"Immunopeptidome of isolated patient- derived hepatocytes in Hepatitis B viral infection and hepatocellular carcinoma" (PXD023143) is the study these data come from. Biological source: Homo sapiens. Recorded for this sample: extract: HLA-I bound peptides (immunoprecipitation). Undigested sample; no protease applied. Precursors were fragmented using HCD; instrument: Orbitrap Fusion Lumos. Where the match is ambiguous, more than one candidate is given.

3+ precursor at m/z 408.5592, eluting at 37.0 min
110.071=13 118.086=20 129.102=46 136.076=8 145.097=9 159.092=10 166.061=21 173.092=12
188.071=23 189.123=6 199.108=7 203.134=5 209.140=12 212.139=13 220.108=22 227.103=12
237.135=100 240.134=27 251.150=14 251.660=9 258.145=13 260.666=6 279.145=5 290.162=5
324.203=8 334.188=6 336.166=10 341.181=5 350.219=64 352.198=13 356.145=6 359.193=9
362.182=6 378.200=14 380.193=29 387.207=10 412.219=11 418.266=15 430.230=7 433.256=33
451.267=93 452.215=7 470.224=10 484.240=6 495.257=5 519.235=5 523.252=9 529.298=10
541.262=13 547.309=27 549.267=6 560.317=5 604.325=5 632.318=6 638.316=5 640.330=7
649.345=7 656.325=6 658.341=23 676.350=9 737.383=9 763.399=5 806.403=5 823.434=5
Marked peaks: 118.09: y1; 189.12: y2; 418.27: y4; 547.31: y5; 676.35: y6; 387.21: y7^2; 237.14: b2; 350.22: b3; 451.27: b4; 806.40: b7; 529.30: y5-H2O; 658.34: y6-H2O; 378.20: y7-H2O^2; 433.26: b4-H2O; 209.14: a2; 145.10: int TA-CO; 173.09: int TA; 199.11: int TP; 227.10: int PE; 240.13: int EK-H2O; 251.15: int HL; 258.15: int EK; 334.19: int HLT-H2O; 341.18: int EKT-H2O; 352.20: int HLT; 356.15: int PEE; 359.19: int EKT; 430.23: int EKTA; 484.24: int PEEK; 656.33: int PEEKTA; 110.07: immonium H
Putative IDs: {"VHLTPEEKTAV": 0.99}
PTMs: none; Calculated mass: 1222.6558 Da; Protein match: Hemoglobin subunit delta (HBD, P02042); Taxon: Homo sapiens